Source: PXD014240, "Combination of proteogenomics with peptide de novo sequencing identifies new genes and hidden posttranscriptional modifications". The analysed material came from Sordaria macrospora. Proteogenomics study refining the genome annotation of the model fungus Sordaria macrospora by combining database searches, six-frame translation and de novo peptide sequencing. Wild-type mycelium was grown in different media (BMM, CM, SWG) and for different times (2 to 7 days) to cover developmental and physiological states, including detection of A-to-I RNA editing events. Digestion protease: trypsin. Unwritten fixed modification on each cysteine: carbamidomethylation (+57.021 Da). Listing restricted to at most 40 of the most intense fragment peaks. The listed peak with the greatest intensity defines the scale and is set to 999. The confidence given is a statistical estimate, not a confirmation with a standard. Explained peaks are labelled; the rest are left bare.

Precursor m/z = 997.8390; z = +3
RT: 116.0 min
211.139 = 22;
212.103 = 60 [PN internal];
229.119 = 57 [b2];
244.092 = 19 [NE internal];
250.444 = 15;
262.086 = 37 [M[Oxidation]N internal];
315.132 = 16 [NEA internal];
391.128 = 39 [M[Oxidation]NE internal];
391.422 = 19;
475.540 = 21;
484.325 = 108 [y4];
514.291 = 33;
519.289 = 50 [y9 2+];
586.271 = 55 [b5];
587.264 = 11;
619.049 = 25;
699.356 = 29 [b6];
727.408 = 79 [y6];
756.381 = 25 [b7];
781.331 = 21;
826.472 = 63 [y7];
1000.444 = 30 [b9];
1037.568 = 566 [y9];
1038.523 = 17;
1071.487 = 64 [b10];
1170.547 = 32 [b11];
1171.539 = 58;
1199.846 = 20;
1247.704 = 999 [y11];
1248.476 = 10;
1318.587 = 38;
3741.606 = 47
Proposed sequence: N[Deamidated]LIEDLGDEAVM[Oxidation]NEAIPLPNVNEPVLR
Match confidence: fairly high
Molecular formula: C129H211N33O46S
Monoisotopic mass: 2990.4907 Da
Matched intensity: 87%
Bonds covered: 12 of 26
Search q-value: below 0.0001
Protein match: E3 ubiquitin ligase complex SCF subunit (SMACR_01944, A0A8S8ZGP0)
Taxon: Sordaria macrospora
Stretches of unproven order: N1-L2, I3-D5, D8-E9, M12-I16, P17-L18, P19-N20, N22-E23, P24-R27